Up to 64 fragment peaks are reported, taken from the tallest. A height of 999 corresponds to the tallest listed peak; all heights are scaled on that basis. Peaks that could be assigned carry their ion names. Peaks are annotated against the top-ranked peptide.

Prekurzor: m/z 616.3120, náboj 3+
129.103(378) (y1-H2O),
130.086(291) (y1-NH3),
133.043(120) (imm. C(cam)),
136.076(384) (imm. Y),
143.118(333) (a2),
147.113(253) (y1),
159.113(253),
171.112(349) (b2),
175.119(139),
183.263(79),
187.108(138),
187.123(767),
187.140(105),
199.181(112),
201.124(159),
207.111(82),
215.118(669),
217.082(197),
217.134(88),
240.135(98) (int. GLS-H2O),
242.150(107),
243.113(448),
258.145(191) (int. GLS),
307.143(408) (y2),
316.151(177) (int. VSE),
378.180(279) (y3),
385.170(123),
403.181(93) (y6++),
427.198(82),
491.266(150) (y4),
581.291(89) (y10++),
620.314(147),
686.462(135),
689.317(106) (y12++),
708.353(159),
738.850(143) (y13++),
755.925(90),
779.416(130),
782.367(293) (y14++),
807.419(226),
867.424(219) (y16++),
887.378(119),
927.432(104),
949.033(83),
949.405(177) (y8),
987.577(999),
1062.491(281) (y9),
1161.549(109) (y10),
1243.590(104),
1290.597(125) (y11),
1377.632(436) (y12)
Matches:
1) IGLSVSEVISGYEIAC(+57.02)K plus a sodium ion in place of a proton (+21.982 Da), site not determined [90%]

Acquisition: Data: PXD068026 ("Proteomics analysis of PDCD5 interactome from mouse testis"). Taxon: Mus musculus. Recorded for this sample: material: testis; genotype: wild type; extract: PDCD5 immunoprecipitate. The enzyme used for digestion was trypsin. Run on Q Exactive Plus. Fragment peaks have been charge-reduced to 1+ wherever their charge could be determined.